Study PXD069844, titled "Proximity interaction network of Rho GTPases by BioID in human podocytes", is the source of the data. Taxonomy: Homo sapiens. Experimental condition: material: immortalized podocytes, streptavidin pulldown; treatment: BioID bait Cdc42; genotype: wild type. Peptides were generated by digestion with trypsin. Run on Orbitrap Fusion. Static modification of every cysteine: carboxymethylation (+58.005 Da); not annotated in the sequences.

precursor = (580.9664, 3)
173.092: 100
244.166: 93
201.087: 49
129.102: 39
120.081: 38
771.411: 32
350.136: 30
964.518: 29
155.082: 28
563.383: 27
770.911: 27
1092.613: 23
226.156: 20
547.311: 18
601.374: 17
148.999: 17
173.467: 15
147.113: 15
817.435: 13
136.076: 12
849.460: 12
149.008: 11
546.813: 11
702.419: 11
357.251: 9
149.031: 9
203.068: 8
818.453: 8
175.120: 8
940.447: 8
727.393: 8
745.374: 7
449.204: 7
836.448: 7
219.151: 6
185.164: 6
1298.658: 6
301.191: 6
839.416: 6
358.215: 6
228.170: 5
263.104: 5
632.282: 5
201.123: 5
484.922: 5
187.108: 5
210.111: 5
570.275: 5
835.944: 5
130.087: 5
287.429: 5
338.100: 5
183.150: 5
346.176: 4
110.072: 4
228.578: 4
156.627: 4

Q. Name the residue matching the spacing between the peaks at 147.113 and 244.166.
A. Delta = 97.053; match: proline (P) (residue mass 97.053).

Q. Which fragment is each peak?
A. 147.11 -> y1 | 244.17 -> y2 | 357.25 -> y3 | 601.37 -> y5 | 301.19 -> y5++ | 702.42 -> y6 | 964.52 -> y8 | 1092.61 -> y9 | 546.81 -> y9++ | 727.39 -> y12++ | 770.91 -> y13++ | 201.09 -> b2 | 129.10 -> y1-H2O | 130.09 -> y1-NH3 | 226.16 -> y2-H2O | 173.09 -> a2 | 203.07 -> internal SD | 228.17 -> internal VK | 263.10 -> internal DF | 346.18 -> internal TPF | 350.14 -> internal SDF | 358.22 -> internal PFL | 449.20 -> internal SDFV | 120.08 -> imm F | 771.41 -> y13++ M+1

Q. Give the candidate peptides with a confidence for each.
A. AESDFVKFDTPFLPK
Certainty: 0.99
Could also be: none

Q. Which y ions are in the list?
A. y1, y2, y3, y5, y6, y8, y9, y12 and y13.

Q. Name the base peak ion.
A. Ion a2 is the peak at m/z 173.092: the first 2 residues (AE), charge 1+, minus CO.

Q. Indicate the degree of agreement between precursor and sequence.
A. theoretical_mz=580.9663; error=+0.2 ppm.

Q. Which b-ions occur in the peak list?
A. b2.